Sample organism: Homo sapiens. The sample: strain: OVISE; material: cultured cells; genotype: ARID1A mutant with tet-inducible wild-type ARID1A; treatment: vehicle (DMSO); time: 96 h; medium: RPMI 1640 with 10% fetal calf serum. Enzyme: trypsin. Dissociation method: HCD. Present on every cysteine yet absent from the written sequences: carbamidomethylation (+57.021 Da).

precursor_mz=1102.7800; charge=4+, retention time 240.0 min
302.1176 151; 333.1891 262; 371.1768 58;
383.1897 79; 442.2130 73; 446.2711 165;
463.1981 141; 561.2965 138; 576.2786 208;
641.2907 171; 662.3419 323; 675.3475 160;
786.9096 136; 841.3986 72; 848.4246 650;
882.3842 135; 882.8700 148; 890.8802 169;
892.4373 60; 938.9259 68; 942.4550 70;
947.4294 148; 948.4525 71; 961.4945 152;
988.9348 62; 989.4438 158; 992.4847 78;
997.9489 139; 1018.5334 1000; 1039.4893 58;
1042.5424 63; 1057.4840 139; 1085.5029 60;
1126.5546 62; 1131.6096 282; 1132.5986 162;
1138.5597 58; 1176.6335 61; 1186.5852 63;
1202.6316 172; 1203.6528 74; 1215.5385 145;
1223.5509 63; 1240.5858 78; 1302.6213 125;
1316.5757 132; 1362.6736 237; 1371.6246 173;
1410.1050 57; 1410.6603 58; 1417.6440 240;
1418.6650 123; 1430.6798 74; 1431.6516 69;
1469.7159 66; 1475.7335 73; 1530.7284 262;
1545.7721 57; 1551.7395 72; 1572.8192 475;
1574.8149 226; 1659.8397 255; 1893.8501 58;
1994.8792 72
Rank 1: QISHTEMEHEVACLDITPLGDSN(deam)GLSPLCAIGLWTDISAR - more likely than not; else QISHTEMEHEVACLDITPLGDSNGLSPLCAIGLWTDISAR picked at isotope +1 - less likely
Either deamidation, or the instrument picked a heavier isotope.
Protein match: DNA damage-binding protein 1 (DDB1, Q16531)
Location: 528-567
Taxon: Homo sapiens
Measured neutral mass: 4407.091 Da
Peaks accounted for for the first candidate: 333.19: y3 | 383.19: internal-PLGD | 442.21: internal-PLCA | 446.27: y4 | 561.30: y5 | 662.34: y6 | 786.91: y14^2 | 848.42: y7 | 882.38: b15-17^2 | 890.88: b15^2 | 938.93: b16-17^2 | 947.43: b16^2 | 961.49: y8 | 988.93: b17-18^2 | 989.44: b17-17^2 | 997.95: b17^2 | 1018.53: y9 | 1131.61: y10 | 1202.63: y11 | 1223.55: b22-18^2 | 1362.67: y12 | 1410.11: b26-17^2 | 1572.82: y14 | 1659.84: y15 | 1893.85: b16 | 1994.88: b17